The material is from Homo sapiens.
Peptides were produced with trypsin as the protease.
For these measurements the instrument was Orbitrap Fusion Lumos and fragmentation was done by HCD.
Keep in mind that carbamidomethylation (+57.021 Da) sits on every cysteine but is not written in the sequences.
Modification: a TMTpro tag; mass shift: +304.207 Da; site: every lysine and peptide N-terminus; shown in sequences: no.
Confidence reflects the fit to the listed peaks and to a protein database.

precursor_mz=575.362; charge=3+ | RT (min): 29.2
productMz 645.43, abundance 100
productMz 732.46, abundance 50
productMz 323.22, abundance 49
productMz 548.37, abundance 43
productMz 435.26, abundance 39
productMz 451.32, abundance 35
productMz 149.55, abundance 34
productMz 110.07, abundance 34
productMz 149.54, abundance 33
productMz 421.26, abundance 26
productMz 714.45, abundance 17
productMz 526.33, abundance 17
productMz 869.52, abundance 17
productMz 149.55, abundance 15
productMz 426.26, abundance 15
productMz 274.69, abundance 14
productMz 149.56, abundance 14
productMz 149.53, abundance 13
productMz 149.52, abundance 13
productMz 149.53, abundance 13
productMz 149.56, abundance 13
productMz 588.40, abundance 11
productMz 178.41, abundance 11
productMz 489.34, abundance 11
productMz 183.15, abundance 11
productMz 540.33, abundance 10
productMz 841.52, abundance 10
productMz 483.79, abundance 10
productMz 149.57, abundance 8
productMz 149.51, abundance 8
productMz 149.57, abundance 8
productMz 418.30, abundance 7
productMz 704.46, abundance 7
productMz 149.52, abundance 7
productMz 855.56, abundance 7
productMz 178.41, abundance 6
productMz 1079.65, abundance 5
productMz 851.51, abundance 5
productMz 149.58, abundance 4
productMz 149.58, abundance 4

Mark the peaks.
451.32 = y1 +K, 548.37 = y2 +P, 274.69 = y2^2+, 323.22 = y3^2+ +P, 855.56 = y5 +PL, 418.30 = b1 +L, 489.34 = b2 +A, 588.40 = b3 +V, 645.43 = b4 +G, 732.46 = b5 +S, 869.52 = b6 +H, 435.26 = b6^2+, 483.79 = b7^2+ +P, 1079.65 = b8 +L, 540.33 = b8^2+, 714.45 = b5-18, 851.51 = b6-18, 426.26 = b6-18^2+, 704.46 = a5, 841.52 = a6, 110.07 = imm H

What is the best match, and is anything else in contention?
* LAVGSHPLPPK - 0.99

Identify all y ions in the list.
y1, y2, y3 and y5.